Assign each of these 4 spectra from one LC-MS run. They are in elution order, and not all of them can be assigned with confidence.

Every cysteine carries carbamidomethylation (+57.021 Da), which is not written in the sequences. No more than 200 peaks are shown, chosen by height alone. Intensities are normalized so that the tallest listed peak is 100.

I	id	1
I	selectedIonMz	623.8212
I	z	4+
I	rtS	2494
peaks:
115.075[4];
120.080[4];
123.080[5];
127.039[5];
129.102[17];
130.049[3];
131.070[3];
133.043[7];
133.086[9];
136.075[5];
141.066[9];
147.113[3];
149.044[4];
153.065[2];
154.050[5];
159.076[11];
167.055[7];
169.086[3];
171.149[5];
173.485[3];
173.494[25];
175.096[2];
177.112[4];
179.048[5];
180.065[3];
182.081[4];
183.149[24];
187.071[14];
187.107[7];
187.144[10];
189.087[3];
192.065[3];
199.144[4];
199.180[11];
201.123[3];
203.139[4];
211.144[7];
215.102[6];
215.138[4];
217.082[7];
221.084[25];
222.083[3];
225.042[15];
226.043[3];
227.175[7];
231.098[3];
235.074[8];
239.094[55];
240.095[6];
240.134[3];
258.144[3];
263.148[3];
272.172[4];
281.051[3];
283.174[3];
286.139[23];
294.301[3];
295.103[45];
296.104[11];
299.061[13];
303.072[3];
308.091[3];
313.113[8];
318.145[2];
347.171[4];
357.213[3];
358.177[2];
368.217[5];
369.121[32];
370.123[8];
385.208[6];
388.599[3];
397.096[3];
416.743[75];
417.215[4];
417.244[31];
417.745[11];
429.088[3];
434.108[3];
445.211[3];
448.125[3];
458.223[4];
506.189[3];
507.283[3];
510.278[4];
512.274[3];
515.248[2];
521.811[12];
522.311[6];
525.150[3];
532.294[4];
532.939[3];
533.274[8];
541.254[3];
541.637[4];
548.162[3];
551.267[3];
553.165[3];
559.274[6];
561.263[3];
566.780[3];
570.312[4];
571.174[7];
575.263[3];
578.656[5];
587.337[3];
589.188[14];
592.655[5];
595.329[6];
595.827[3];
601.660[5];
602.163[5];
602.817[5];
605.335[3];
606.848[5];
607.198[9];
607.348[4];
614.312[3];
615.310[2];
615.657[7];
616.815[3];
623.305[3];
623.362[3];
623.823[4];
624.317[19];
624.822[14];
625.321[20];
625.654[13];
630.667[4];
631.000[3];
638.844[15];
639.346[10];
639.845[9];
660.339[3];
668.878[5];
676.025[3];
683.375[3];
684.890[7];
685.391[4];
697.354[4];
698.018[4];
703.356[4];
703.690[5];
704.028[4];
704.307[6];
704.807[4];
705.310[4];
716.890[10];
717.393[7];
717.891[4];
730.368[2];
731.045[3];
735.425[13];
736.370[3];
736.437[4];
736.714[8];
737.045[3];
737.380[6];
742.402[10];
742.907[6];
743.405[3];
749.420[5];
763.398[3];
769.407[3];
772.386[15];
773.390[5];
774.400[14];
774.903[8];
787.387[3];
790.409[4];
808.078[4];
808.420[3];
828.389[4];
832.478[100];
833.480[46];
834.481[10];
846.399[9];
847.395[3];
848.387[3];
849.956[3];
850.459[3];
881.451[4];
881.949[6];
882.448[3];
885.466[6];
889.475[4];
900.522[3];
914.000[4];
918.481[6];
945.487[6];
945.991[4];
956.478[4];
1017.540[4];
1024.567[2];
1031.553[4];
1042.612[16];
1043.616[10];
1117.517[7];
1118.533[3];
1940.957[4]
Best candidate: ADVVW[Dioxidation]KDVDGVSM[Oxidation]PIPPKTHPR - probable, 90%
Bonds covered: 16 of 21
Residues the ladder does not order: A1-D2, P14-I15, P17-K18, T19-H20, P21-R22
Assigned peaks:
  272.172 y_2+
  510.278 y_4+
  735.425 y_6+
  368.217 y_6++
  832.478 y_7+
  416.743 y_7++
  1042.612 y_9+
  521.811 y_9++
  595.329 y_10++
  638.844 y_11++
  716.890 y_13++
  774.400 y_14++
  881.451 y_16++
  630.667 y_17+++
  703.356 y_18+++
  769.407 y_20+++
  187.071 b_2+
  286.139 b_3+
  385.208 b_4+
  846.399 b_7+
  1117.517 b_10+
  606.848 y_11-CH4SO++
  684.890 y_13-CH4SO++
  742.402 y_14-CH4SO++
  828.389 b_7-H2O+
  159.076 a_2+
  258.144 a_3+
  357.213 a_4+
  623.823 precursor++++
  358.177 int. M[Oxidation]PI
  417.215 int. VVW[Dioxidation]
  445.211 int. SM[Oxidation]PI
  458.223 int. KDVD
  561.263 int. VW[Dioxidation]KD
  417.244 y_7++ isotope
  417.745 y_7++ 2nd isotope
  522.311 y_9++ isotope
  595.827 y_10++ isotope
  607.348 y_11-CH4SO++ isotope
  631.000 y_17+++ isotope
  639.346 y_11++ isotope
  639.845 y_11++ 2nd isotope
  685.391 y_13-CH4SO++ isotope
  703.690 y_18+++ isotope
  704.028 y_18+++ 2nd isotope
  717.393 y_13++ isotope
  717.891 y_13++ 2nd isotope
  742.907 y_14-CH4SO++ isotope
  743.405 y_14-CH4SO++ 2nd isotope
  774.903 y_14++ isotope
  833.480 y_7+ isotope
  834.481 y_7+ 2nd isotope
  847.395 b_7+ isotope
  881.949 y_16++ isotope
  882.448 y_16++ 2nd isotope
  1043.616 y_9+ isotope

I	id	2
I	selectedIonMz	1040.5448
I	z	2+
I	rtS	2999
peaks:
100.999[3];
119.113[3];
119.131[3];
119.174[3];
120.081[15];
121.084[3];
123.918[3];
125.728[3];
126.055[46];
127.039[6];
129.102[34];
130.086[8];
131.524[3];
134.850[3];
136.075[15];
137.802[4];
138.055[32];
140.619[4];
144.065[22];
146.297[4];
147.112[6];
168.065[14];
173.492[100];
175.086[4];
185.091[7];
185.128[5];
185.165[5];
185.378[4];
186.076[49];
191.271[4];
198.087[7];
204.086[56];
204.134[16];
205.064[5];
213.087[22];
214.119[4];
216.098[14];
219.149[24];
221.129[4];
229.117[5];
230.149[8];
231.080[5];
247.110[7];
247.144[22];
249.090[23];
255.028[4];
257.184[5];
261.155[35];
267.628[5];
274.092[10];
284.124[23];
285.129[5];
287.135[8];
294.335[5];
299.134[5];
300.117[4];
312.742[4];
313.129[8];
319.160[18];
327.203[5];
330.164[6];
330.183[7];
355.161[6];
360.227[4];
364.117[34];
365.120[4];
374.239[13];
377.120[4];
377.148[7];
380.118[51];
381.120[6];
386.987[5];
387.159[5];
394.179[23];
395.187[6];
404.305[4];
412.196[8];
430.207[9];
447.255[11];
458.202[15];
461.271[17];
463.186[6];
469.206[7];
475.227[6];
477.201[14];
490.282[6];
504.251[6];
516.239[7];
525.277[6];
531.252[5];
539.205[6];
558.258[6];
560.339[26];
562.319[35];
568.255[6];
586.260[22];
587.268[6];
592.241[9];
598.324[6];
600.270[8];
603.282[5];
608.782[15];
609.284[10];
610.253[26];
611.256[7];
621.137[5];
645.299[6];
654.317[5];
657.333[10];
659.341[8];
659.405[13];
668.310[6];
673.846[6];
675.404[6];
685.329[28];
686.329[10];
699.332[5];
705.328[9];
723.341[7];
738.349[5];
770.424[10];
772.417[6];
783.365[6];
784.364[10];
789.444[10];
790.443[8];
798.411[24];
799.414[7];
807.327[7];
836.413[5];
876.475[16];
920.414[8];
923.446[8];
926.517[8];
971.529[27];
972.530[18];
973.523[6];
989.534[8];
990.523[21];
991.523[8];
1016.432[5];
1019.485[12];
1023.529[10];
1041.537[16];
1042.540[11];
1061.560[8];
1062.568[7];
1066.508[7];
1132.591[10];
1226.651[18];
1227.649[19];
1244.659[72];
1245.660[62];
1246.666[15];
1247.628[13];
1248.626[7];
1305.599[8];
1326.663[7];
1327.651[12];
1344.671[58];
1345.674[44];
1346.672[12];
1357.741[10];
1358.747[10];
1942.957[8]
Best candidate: FVM[Oxidation]TDLLPGTW[Oxidation]QVLKDGK - possible, 50%; FVM[Oxidation]TDLLP[Oxidation]GTWQVLKDGK - unlikely, 20%; other - unlikely, 30%
Assigned peaks (top candidate):
  147.112 y_1+
  204.134 y_2+
  319.160 y_3+
  447.255 y_4+
  560.339 y_5+
  659.405 y_6+
  989.534 y_8+
  1244.659 y_11+
  1357.741 y_12+
  247.144 b_2+
  394.179 b_3+
  610.253 b_5+
  723.341 b_6+
  836.413 b_7+
  129.102 y_1-H2O+
  130.086 y_1-NH3+
  971.529 y_8-H2O+
  1226.651 y_11-H2O+
  330.183 b_3-CH4SO+
  592.241 b_5-H2O+
  659.341 b_6-CH4SO+
  705.328 b_6-H2O+
  772.417 b_7-CH4SO+
  219.149 a_2+
  330.164 int. TDL
  364.117 int. M[Oxidation]TD
  430.207 int. W[Oxidation]QV
  458.202 int. PGTW[Oxidation]
  463.186 int. VM[Oxidation]TD
  477.201 int. M[Oxidation]TDL
  531.252 int. TW[Oxidation]QV
  586.260 int. PGTW[Oxidation]Q
  685.329 int. PGTW[Oxidation]QV
  120.081 F immonium
  121.084 F immonium isotope
  365.120 int. M[Oxidation]TD isotope
  587.268 int. PGTW[Oxidation]Q isotope
  611.256 b_5+ isotope
  686.329 int. PGTW[Oxidation]QV isotope
  972.530 y_8-H2O+ isotope
  1227.649 y_11-H2O+ isotope
  1245.660 y_11+ isotope
  1246.666 y_11+ 2nd isotope
  1358.747 y_12+ isotope

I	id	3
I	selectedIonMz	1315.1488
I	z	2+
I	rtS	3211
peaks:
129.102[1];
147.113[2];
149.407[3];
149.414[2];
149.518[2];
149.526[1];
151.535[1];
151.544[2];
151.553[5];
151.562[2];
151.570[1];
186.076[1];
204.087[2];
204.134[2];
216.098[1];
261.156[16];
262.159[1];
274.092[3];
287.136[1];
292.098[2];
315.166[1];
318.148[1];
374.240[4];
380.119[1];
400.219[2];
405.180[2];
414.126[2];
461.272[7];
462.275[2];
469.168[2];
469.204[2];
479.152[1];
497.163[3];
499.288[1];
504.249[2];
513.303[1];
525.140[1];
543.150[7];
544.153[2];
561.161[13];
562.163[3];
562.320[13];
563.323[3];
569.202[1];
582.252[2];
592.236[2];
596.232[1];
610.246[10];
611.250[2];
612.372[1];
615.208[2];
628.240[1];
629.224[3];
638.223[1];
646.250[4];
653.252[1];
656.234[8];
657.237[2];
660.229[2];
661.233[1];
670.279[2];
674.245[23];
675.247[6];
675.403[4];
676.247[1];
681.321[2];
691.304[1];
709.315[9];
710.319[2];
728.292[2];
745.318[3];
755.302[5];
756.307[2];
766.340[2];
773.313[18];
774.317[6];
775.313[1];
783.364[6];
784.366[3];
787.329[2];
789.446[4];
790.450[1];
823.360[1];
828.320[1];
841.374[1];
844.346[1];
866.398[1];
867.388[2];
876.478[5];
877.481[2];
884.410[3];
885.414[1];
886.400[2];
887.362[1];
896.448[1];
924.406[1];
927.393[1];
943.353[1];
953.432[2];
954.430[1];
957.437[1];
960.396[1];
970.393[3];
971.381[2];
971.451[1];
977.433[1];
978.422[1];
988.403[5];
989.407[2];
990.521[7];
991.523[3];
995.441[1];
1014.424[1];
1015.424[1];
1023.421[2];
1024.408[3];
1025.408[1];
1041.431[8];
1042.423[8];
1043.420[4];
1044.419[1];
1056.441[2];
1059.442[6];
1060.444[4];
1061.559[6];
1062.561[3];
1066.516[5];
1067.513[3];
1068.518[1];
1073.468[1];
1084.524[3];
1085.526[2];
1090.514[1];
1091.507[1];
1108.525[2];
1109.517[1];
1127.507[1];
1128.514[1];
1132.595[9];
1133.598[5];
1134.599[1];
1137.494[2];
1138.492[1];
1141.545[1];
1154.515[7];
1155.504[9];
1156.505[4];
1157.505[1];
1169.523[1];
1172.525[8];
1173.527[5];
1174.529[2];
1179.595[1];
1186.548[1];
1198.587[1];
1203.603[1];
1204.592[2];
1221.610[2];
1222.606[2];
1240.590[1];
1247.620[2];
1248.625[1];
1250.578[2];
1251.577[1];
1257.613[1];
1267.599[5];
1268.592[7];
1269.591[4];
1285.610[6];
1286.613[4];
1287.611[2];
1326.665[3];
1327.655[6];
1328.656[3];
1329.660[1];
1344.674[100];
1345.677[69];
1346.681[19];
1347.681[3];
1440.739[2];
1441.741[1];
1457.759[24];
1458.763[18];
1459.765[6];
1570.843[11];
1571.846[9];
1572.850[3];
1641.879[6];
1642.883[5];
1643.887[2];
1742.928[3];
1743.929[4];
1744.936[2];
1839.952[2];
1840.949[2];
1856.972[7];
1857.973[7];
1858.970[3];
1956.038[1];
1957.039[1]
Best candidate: N[Ammonia-loss]GDSGM[Oxidation]LVNTALLPDAANSNITSIGGK - likely, 70%; other - unlikely, 30%
Assigned peaks:
  147.113 y_1+
  204.134 y_2+
  261.156 y_3+
  374.240 y_4+
  461.272 y_5+
  562.320 y_6+
  675.403 y_7+
  789.446 y_8+
  876.478 y_9+
  990.521 y_10+
  1061.559 y_11+
  1132.595 y_12+
  1247.620 y_13+
  1344.674 y_14+
  1457.759 y_15+
  1570.843 y_16+
  1641.879 y_17+
  1742.928 y_18+
  1856.972 y_19+
  1956.038 y_20+
  414.126 b_5+
  561.161 b_6+
  674.245 b_7+
  773.313 b_8+
  887.362 b_9+
  988.403 b_10+
  1059.442 b_11+
  1172.525 b_12+
  1285.610 b_13+
  129.102 y_1-H2O+
  1326.665 y_14-H2O+
  1327.655 y_14-NH3+
  1440.739 y_15-NH3+
  1839.952 y_19-NH3+
  497.163 b_6-CH4SO+
  543.150 b_6-H2O+
  610.246 b_7-CH4SO+
  656.234 b_7-H2O+
  709.315 b_8-CH4SO+
  755.302 b_8-H2O+
  823.360 b_9-CH4SO+
  924.406 b_10-CH4SO+
  970.393 b_10-H2O+
  971.381 b_10-NH3+
  995.441 b_11-CH4SO+
  1041.431 b_11-H2O+
  1108.525 b_12-CH4SO+
  1154.515 b_12-H2O+
  1155.504 b_12-NH3+
  1221.610 b_13-CH4SO+
  1267.599 b_13-H2O+
  1268.592 b_13-NH3+
  646.250 a_7+
  745.318 a_8+
  1257.613 a_13+
  216.098 int. NT
  287.136 int. NTA
  292.098 int. SGM[Oxidation]
  315.166 int. VNT
  318.148 int. GM[Oxidation]L
  400.219 int. NTAL
  405.180 int. SGM[Oxidation]L
  469.204 int. PDAAN
  262.159 y_3+ isotope
  462.275 y_5+ isotope
  544.153 b_6-H2O+ isotope
  562.163 b_6+ isotope
  563.323 y_6+ isotope
  611.250 b_7-CH4SO+ isotope
  657.237 b_7-H2O+ isotope
  675.247 b_7+ isotope
  676.247 b_7+ 2nd isotope
  710.319 b_8-CH4SO+ isotope
  756.307 b_8-H2O+ isotope
  774.317 b_8+ isotope
  775.313 b_8+ 2nd isotope
  790.450 y_8+ isotope
  877.481 y_9+ isotope
  989.407 b_10+ isotope
  991.523 y_10+ isotope
  1060.444 b_11+ isotope
  1062.561 y_11+ isotope
  1133.598 y_12+ isotope
  1134.599 y_12+ 2nd isotope
  1156.505 b_12-NH3+ isotope
  1157.505 b_12-NH3+ 2nd isotope
  1173.527 b_12+ isotope
  1174.529 b_12+ 2nd isotope
  1222.606 b_13-CH4SO+ isotope
  1248.625 y_13+ isotope
  1269.591 b_13-NH3+ isotope
  1286.613 b_13+ isotope
  1287.611 b_13+ 2nd isotope
  1328.656 y_14-NH3+ isotope
  1329.660 y_14-NH3+ 2nd isotope
  1345.677 y_14+ isotope
  1346.681 y_14+ 2nd isotope
  1347.681 y_14+ 3rd isotope
  1441.741 y_15-NH3+ isotope
  1458.763 y_15+ isotope
  1459.765 y_15+ 2nd isotope
  1571.846 y_16+ isotope
  1572.850 y_16+ 2nd isotope
  1642.883 y_17+ isotope
  1643.887 y_17+ 2nd isotope
  1743.929 y_18+ isotope
  1744.936 y_18+ 2nd isotope
  1840.949 y_19-NH3+ isotope
  1857.973 y_19+ isotope
  1858.970 y_19+ 2nd isotope
  1957.039 y_20+ isotope

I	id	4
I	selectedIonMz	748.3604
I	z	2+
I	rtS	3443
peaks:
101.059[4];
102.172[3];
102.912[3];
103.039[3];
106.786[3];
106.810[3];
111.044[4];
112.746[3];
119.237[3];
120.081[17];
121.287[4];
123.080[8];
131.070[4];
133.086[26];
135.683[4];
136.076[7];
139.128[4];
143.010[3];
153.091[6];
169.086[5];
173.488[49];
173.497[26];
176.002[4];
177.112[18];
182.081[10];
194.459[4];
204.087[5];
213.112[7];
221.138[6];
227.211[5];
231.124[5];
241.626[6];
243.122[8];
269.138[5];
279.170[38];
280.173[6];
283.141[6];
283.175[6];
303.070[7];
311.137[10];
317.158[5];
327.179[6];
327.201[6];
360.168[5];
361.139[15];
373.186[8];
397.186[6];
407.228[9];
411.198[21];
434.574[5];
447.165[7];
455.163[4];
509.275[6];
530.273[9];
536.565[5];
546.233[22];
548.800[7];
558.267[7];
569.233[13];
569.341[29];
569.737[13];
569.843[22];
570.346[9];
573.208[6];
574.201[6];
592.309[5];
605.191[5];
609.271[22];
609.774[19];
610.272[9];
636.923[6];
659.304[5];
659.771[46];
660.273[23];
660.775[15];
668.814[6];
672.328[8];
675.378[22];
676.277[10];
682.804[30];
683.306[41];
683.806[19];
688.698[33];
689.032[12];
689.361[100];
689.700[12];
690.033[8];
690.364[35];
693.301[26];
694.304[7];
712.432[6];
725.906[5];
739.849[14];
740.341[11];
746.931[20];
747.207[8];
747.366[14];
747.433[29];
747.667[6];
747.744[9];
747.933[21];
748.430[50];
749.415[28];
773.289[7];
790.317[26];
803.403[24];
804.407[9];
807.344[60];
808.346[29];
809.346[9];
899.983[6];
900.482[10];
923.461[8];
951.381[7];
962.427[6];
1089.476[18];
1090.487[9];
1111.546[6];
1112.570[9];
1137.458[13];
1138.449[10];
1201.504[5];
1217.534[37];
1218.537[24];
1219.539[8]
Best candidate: M[Oxidation]GAGNVFNPGQQFI - probable, 90%
Bonds covered: 7 of 13
Residues the ladder does not order: M1-N5, G10-Q11, F13-I14
Assigned peaks:
  279.170 y_2+
  407.228 y_3+
  592.309 y_5+
  689.361 y_6+
  803.403 y_7+
  447.165 b_5+
  546.233 b_6+
  693.301 b_7+
  807.344 b_8+
  1089.476 b_11+
  1217.534 b_12+
  672.328 y_6-NH3+
  676.277 b_7-NH3+
  790.317 b_8-NH3+
  283.141 int. PGQ
  411.198 int. PGQQ
  558.267 int. PGQQF
  120.081 F immonium
  280.173 y_2+ isotope
  690.364 y_6+ isotope
  694.304 b_7+ isotope
  804.407 y_7+ isotope
  808.346 b_8+ isotope
  809.346 b_8+ 2nd isotope
  1090.487 b_11+ isotope
  1218.537 b_12+ isotope
  1219.539 b_12+ 2nd isotope

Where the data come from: Digest: trypsin. The instrument was Orbitrap Fusion, and the fragmentation method was HCD.